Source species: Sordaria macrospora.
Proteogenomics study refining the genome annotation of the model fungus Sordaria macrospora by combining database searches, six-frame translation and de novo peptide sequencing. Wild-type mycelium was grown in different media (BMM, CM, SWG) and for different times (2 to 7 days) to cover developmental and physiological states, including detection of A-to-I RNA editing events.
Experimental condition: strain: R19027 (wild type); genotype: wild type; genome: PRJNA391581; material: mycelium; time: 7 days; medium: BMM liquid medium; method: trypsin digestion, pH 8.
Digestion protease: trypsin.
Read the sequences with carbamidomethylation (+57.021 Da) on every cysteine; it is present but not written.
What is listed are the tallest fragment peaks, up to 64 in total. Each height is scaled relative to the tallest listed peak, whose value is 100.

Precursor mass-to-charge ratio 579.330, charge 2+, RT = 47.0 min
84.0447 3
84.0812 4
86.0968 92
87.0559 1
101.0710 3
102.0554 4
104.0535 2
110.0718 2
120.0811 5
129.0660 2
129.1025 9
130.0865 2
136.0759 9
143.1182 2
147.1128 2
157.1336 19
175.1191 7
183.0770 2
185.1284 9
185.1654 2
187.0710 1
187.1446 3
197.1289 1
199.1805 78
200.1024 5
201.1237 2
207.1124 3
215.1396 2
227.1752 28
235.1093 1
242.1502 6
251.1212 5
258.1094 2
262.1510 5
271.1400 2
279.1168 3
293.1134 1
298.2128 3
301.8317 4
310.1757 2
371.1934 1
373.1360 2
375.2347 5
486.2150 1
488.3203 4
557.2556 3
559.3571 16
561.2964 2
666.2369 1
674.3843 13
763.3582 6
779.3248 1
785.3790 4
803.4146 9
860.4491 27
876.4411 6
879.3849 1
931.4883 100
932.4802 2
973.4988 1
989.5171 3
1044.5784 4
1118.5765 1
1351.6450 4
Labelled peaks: y9 at 931.4883; L/I immonium at 86.0968; a2 at 199.1805; b2 at 227.1752; y8 at 860.4491; y5 at 559.3571; y6 at 674.3843; y1 at 175.1191; internal-IAG at 242.1502; y3 at 375.2347; y2 at 262.1510; y4 at 488.3203; y10 at 1044.5784; E immonium at 102.0554; E-H2O immonium at 84.0447; internal-AG-CO at 101.0710; b3 at 298.2128; internal-AGE at 258.1094; internal-IS at 201.1237; internal-AGED at 373.1360; internal-AG at 129.0660; internal-GE at 187.0710; internal-IAGE at 371.1934
Ranked matches: {"LIAGEDALISR": "99%"}
PTMs: none; Theoretical neutral mass: 1156.6452 Da; Share of listed intensity explained: 74%; Bond coverage: 9 of 10; From protein: Protein transport protein SEC31 (SMACR_06728, A0A8S8ZL78); Organism: Sordaria macrospora; Measured neutral mass: 1156.645 Da; Order not fixed by the main ion series: G4-E5
Another precursor seems to contribute: AIAQAYEILSDEEKR, charge 3, m/z 579.30; its peaks: b2 at 185.1284; y4 at 561.2964; y6 at 763.3582; y7 at 876.4411; y9 at 1118.5765